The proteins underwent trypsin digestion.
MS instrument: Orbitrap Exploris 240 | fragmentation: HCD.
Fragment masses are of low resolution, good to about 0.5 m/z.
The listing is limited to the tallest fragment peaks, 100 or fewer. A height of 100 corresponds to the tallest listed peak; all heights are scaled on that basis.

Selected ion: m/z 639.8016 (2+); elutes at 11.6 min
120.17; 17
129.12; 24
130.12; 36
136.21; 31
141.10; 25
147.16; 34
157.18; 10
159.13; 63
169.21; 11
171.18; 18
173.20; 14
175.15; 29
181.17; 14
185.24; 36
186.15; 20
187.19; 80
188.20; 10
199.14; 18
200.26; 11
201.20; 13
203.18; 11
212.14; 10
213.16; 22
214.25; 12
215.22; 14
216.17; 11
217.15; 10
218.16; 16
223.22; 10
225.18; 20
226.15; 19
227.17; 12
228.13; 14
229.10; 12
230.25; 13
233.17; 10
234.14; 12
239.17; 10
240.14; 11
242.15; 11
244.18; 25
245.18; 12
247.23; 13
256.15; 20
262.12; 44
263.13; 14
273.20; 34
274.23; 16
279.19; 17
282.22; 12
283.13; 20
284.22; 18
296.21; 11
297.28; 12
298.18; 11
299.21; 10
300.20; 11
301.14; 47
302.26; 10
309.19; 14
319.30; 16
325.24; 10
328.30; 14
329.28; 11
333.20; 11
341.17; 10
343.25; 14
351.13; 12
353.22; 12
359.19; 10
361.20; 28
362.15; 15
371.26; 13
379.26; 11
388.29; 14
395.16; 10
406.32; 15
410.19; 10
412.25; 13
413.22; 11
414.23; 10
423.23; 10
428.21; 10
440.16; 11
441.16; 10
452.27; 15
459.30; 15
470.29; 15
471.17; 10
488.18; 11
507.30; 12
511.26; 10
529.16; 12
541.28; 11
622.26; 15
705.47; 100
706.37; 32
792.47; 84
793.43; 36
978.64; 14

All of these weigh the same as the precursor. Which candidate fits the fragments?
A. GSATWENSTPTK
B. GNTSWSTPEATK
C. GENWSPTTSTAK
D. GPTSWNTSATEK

C, namely GENWSPTTSTAK. The b and y ions that match come to 3 for A, 3 for B, 11 for C and 4 for D.

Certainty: near certain
Labelled peaks: 705.47 [y7], 792.47 [y8], 187.19 [b2], 301.14 [b3], 130.12 [y1-NH3], 793.43 [y8 13C], 273.20 [a3], 147.16 [y1], 706.37 [y7 13C], 129.12 [y1-H2O], 283.13 [b3-H2O], 319.30 [y3], 218.16 [y2], 406.32 [y4], 470.29 [b4-NH3], 459.30 [a4], 978.64 [y9], 201.20 [y2-NH3], 507.30 [y5], 169.21 [b2-H2O]